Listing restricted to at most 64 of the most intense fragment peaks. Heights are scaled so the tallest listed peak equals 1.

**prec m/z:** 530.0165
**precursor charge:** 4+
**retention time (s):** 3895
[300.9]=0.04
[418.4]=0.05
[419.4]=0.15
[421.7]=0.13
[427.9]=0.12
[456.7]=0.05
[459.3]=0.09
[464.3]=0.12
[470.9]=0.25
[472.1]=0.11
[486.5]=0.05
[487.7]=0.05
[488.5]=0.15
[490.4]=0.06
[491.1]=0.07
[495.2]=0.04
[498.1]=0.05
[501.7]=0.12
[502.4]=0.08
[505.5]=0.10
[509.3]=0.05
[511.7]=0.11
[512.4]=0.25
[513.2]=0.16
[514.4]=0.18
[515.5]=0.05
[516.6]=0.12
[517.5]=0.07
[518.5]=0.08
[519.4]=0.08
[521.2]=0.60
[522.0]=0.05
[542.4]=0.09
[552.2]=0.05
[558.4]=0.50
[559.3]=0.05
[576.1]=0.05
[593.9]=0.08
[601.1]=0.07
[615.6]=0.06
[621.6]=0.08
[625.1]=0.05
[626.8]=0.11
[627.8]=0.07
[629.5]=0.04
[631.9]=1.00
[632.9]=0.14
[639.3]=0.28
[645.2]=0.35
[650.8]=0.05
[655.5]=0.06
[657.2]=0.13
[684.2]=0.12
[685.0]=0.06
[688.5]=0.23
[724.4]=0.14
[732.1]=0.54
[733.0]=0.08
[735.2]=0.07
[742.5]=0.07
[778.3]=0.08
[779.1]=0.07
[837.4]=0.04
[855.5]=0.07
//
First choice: ALASQALSIFGDHQDVM[+15.9949]AAR
Probability: 99%
Error: -0.1 ppm
Intensity explained: 51%
Bonds covered: 9 of 19
Peak identities: 421.7 y11 3+, 464.3 y4, 488.5 y13 3+, 501.7 b10 2+, 521.2 b11-H2O 2+, 542.4 b6, 558.4 y10 2+, 621.6 y17 3+, 631.9 y11 2+, 645.2 y18 3+, 655.5 b7, 688.5 y12 2+, 724.4 b8-H2O, 732.1 y13 2+, 742.5 b8, 778.3 b15 2+, 837.4 b9-H2O, 855.5 b9

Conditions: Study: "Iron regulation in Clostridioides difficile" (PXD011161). Organism(s): Clostridioides difficile 050-P50-2011. Recorded for this sample: material: cells (cytoplasmic proteome); genotype: wild type; treatment: low iron; dose: 0.2 µM iron; time: exponential growth phase; medium: Clostridium difficile minimal medium (CDMM). Digestion: trypsin. Spectra were recorded on LTQ Orbitrap Elite using CID fragmentation. MS2 resolution: low (0.5 m/z tolerance).